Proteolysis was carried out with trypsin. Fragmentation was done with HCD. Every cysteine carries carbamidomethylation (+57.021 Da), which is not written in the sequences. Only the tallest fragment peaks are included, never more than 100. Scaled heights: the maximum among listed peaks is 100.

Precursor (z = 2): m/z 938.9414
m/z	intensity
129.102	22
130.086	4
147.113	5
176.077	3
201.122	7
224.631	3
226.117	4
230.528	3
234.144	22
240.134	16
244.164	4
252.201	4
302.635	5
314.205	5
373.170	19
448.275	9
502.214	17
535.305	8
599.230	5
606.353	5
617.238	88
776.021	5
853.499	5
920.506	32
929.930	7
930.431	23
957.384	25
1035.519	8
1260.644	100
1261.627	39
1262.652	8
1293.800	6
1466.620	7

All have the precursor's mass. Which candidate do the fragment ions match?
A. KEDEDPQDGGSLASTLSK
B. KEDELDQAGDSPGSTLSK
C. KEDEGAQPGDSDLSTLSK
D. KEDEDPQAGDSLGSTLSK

The peptide is KEDEDPQDGGSLASTLSK (A).

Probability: 0.99
Fragment annotation:
147.113,y1
234.144,y2
448.275,y4
535.305,y5
606.353,y6
920.506,y10
1035.519,y11
1260.644,y13
373.170,b3
502.214,b4
617.238,b5
957.384,b8
129.102,y1-H2O
130.086,y1-NH3
240.134,b2-H2O
599.230,b5-H2O
929.930,precursor-H2O^2
930.431,precursor-NH3^2
201.122,internal SL
226.117,internal PQ